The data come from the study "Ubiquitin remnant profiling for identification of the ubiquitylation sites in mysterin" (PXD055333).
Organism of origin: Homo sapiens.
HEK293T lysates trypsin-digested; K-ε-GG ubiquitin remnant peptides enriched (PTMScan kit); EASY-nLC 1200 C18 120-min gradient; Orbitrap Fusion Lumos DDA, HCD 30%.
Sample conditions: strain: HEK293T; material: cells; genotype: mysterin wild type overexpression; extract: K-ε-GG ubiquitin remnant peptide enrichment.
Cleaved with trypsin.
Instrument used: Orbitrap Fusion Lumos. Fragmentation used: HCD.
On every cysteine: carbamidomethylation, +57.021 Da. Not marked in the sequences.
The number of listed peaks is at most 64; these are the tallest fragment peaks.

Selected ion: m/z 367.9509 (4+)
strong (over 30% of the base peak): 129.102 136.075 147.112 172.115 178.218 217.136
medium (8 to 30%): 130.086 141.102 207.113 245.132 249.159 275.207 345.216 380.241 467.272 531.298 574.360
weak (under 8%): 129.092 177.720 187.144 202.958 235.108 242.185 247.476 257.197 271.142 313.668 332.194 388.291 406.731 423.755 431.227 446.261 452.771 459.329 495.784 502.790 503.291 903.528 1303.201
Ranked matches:
1) MIYASSK[+114.0429]DAIKK (near certain, 99%)
Molecular formula: C64H109N17O20S; Calculated monoisotopic mass: 1467.7755 Da; Error: -0.7 ppm; Explained intensity: 66%; Cleavages seen: 9 of 11; Precursor neutral mass: 1467.774 Da
Labelled peaks:
136.075 immonium Y
217.136 a2
129.102 y1-H2O
147.112 y1
207.113 int. YA-CO
130.086 y1-NH3
275.207 y2
574.360 y5
245.132 b2
531.298 y9++
495.784 y8++
459.329 y4
257.197 y2-H2O
235.108 int. YA
388.291 y3
903.528 y7
242.185 int. IK